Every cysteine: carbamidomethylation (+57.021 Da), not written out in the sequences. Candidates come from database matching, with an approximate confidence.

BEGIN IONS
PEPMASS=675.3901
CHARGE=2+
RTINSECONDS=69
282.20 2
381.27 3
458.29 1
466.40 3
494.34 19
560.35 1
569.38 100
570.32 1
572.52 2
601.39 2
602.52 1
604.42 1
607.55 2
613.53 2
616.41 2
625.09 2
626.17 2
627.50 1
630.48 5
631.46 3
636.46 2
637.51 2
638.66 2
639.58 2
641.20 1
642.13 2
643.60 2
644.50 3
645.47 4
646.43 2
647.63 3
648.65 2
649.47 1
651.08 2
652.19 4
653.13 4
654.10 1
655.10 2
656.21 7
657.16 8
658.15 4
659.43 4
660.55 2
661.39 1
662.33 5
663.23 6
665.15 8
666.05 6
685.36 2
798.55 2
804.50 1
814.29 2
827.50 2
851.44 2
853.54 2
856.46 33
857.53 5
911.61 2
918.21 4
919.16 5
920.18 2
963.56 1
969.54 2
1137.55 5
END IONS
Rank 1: VLPALPDADIGLR (99%)
Monoisotopic mass: 1348.7715 Da | Explained intensity: 54% | Cleavages seen: 4 of 12 | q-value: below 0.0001 | Neutral mass: 1348.766 Da | Residues whose order the peaks leave open: V1-L2, P3-A4, P6-D7, A8-R13
Fragment ions: 381.27 = b4+, 466.40 = a5+, 494.34 = b5+, 569.38 = y11++, 644.50 = y6+, 856.46 = y8+, 857.53 = y8+ isotope, 969.54 = y9+, 1137.55 = y11+

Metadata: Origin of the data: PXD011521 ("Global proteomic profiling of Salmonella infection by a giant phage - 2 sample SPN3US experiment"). Peptides were generated by digestion with trypsin. MS used: LTQ Orbitrap Velos. The fragment scans are low resolution (about ±0.5 m/z).